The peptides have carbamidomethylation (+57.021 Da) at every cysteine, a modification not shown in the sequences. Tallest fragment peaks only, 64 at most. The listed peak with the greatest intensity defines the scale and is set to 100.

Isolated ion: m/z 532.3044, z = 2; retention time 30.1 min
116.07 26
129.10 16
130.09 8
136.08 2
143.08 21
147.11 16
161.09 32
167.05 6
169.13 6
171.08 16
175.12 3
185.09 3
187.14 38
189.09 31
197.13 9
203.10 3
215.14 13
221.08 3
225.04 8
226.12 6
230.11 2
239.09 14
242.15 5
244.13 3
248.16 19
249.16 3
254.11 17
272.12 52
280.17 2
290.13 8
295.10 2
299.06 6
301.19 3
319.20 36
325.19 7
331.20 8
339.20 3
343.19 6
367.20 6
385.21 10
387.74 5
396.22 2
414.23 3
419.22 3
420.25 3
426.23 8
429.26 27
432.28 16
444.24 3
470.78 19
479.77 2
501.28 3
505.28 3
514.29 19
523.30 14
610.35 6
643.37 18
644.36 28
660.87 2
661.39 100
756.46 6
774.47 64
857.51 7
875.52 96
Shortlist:
  STTLQTIATK (near certain, 99%)
Monoisotopic mass: 1062.5921 Da
Precursor mass error: +2.0 ppm
Bonds covered: 7 of 9
Protein's organism: Homo sapiens
Observed mass: 1062.594 Da
Marked peaks: 129.10 [y1-H2O] | 130.09 [y1-NH3] | 147.11 [y1] | 161.09 [a2] | 171.08 [b2-H2O] | 185.09 [int. TT-H2O] | 187.14 [int. TL-CO] | 189.09 [b2] | 197.13 [int. TL-H2O] | 203.10 [int. TT] | 215.14 [int. TL] | 230.11 [int. QT] | 242.15 [int. LQ] | 248.16 [y2] | 272.12 [b3-H2O] | 290.13 [b3] | 301.19 [y3-H2O] | 319.20 [y3] | 325.19 [int. TLQ-H2O] | 331.20 [y6(2+)] | 343.19 [int. TLQ] | 385.21 [b4-H2O] | 387.74 [y7(2+)] | 414.23 [int. QTIA] | 429.26 [y8-H2O(2+)] | 432.28 [y4] | 444.24 [int. TTLQ] | 523.30 [precursor-H2O(2+)] | 643.37 [y6-H2O] | 644.36 [y6-NH3] | 661.39 [y6] | 756.46 [y7-H2O] | 774.47 [y7] | 857.51 [y8-H2O] | 875.52 [y8]

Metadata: Material from Homo sapiens was analysed. Fragmentation = HCD.